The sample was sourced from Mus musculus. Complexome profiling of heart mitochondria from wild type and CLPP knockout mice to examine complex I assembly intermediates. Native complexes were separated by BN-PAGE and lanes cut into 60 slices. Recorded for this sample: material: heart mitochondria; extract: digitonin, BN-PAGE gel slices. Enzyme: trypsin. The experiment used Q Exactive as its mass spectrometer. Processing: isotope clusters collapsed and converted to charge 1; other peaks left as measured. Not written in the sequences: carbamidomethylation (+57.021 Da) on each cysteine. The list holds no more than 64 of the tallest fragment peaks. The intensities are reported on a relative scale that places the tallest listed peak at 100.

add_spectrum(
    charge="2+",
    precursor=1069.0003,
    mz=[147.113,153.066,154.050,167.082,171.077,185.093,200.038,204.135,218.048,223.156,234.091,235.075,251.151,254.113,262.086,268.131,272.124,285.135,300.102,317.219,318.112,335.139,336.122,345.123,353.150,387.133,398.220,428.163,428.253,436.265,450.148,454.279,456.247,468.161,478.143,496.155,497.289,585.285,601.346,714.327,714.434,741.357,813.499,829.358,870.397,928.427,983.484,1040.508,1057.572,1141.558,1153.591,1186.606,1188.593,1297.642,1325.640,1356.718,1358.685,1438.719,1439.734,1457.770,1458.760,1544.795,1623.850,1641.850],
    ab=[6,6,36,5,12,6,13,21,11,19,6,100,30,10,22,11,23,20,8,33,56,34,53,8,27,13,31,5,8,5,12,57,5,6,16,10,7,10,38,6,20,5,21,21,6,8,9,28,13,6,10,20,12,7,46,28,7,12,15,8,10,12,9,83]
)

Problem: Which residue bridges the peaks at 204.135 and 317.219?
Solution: The gap comes to 113.084. The residue that fits is leucine or isoleucine (L/I), residue mass 113.084.

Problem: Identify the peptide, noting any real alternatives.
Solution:
* SM[Oxidation]TCPSTGLEEDVLFHIGK - secure

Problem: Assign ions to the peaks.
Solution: y1 = 147.113, int PS-H2O = 167.082, b2-CH4SO = 171.077, int PS = 185.093, y2 = 204.135, int HI-CO = 223.156, int TC-CO = 234.091, b2 = 235.075, int HI = 251.151, int TC = 262.086, b3-CH4SO = 272.124, int FH = 285.135, y3 = 317.219, b3-H2O = 318.112, b3 = 336.122, int CPS = 345.123, int LFH = 398.220, y4-H2O = 436.265, y4 = 454.279, int PSTGL = 456.247, a4 = 468.161, b4-H2O = 478.143, b4 = 496.155, int VLFH = 497.289, int PSTGLE = 585.285, y5 = 601.346, y6 = 714.434, y7 = 813.499, y9 = 1057.572, y10 = 1186.606, y12 = 1356.718, y13 = 1457.770, y14 = 1544.795, y15-H2O = 1623.850, y15 = 1641.850

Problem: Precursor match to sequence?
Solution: The calculated m/z is 1069.0006, so the error is -0.3 ppm.